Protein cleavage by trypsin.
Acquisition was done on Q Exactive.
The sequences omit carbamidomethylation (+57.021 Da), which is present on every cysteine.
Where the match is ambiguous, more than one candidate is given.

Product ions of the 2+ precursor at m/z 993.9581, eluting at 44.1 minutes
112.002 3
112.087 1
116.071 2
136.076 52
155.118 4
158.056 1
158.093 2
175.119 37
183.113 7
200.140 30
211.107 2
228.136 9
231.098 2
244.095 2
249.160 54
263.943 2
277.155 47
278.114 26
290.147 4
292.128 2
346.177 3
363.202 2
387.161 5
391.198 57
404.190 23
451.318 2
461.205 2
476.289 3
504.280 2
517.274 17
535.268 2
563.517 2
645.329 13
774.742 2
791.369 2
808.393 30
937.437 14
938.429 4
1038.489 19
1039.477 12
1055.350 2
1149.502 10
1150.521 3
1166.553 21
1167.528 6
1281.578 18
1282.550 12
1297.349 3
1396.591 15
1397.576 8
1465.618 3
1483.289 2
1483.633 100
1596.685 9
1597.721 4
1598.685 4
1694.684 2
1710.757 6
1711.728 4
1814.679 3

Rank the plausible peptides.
{"LYNISDDQTEYQINDR": "99%"}

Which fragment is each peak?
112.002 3 none
112.087 1 imm R-NH3
116.071 2 none
136.076 52 imm Y
155.118 4 none
158.056 1 none
158.093 2 y(1)-NH3
175.119 37 y(1)
183.113 7 none
200.140 30 NI-CO internal
211.107 2 none
228.136 9 NI internal
231.098 2 TE internal
244.095 2 DQ internal
249.160 54 a(2)
263.943 2 none
277.155 47 b(2)
278.114 26 YN internal
290.147 4 y(2)
292.128 2 YQ internal
346.177 3 none
363.202 2 a(3)
387.161 5 y(3)-NH3
391.198 57 b(3)
404.190 23 y(3)
451.318 2 none
461.205 2 none
476.289 3 a(4)
504.280 2 b(4)
517.274 17 y(4)
535.268 2 none
563.517 2 none
645.329 13 y(5)
774.742 2 none
791.369 2 y(6)-NH3
808.393 30 y(6)
937.437 14 y(7)
938.429 4 none
1038.489 19 y(8)
1039.477 12 none
1055.350 2 none
1149.502 10 y(9)-NH3
1150.521 3 none
1166.553 21 y(9)
1167.528 6 none
1281.578 18 y(10)
1282.550 12 none
1297.349 3 none
1396.591 15 y(11)
1397.576 8 none
1465.618 3 y(12)-H2O
1483.289 2 none
1483.633 100 y(12)
1596.685 9 none
1597.721 4 none
1598.685 4 none
1694.684 2 none
1710.757 6 y(14)
1711.728 4 none
1814.679 3 none

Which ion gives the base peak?
m/z 1483.633 = y(12); the last 12 residues (SDDQTEYQINDR), charge 1+.

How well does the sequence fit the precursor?
The computed m/z is 993.9556; the error is therefore +2.5 ppm.